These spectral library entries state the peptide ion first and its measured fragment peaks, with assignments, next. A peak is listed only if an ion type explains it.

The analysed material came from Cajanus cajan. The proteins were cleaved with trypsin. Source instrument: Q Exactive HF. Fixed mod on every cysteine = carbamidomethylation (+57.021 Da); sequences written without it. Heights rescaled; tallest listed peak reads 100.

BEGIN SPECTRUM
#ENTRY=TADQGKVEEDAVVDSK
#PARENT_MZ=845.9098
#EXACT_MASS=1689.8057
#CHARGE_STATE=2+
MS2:
130.086/11% = y1-NH3
145.097/23% = a2
147.113/23% = y1
171.113/4% = int. AV
173.092/29% = b2
186.124/6% = int. GK
187.072/4% = int. AD
216.134/17% = y2-H2O
234.145/100% = y2
244.093/15% = int. DQ
286.139/5% = int. DAV
288.119/16% = b3
331.160/6% = y3-H2O
349.172/63% = y3
448.240/47% = y4
473.196/5% = b5
537.241/12% = b10++
547.309/13% = y5
584.266/4% = b6-NH3
601.293/15% = b6
618.345/21% = y6
638.322/6% = y12++
682.351/14% = b7-H2O
693.349/10% = y13-H2O++
693.845/12% = y13-NH3++
700.361/22% = b7
702.351/3% = y13++
702.856/4% = y13++ M+1
729.347/4% = b14++
733.377/10% = y7
829.405/13% = b8
862.417/13% = y8
973.442/11% = y9-H2O
991.455/29% = y9
1073.474/12% = b10
1090.525/34% = y10
1144.512/15% = b11
1218.634/3% = y11
1243.583/12% = b12
1275.647/21% = y12
1457.670/5% = b14
END SPECTRUM
Reliability: very high, 99%

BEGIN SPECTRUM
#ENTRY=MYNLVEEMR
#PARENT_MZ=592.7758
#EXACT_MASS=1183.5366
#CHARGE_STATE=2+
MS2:
136.076/29% = Imm-Y
158.092/7% = y1-NH3
175.119/23% = y1
200.139/12% = int. NL-CO
201.124/2% = int. VE-CO
228.134/9% = int. NL
229.119/4% = int. VE
259.092/2% = int. EE
267.116/89% = a2
278.113/18% = int. YN
289.132/8% = y2-NH3
295.111/23% = b2
306.159/36% = y2
327.203/6% = int. NLV
358.160/5% = int. VEE
391.198/6% = int. YNL
409.154/29% = b3
418.176/2% = y3-NH3
435.203/18% = y3
546.234/5% = y4-H2O
547.220/4% = y4-NH3
564.244/42% = y4
646.290/5% = y5-NH3
663.313/72% = y5
776.398/43% = y6
873.413/24% = y7-NH3
890.440/100% = y7
1036.480/10% = y8-NH3
1053.503/30% = y8
END SPECTRUM
Reliability: very high, 99%

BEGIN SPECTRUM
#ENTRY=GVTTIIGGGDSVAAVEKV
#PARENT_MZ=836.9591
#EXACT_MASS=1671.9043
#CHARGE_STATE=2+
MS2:
157.097/23% = b2
171.113/10% = int. IG
187.144/15% = int. TI-CO
197.128/8% = int. TI-H2O
215.139/14% = int. TI
240.134/40% = b3-H2O
246.181/24% = y2
258.144/21% = b3
329.182/22% = int. SVAA
341.182/75% = b4-H2O
357.212/14% = y3-H2O
359.193/12% = b4
375.224/17% = y3
385.244/9% = int. TIIG
428.253/9% = int. AVEK
444.282/15% = a5
454.265/43% = b5-H2O
472.277/10% = b5
474.292/15% = y4
545.330/26% = y5
616.366/28% = y6
802.470/13% = y8
1031.536/25% = y11
1088.558/100% = y12
1201.642/87% = y13
1314.724/10% = y14
END SPECTRUM
Reliability: very high, 99%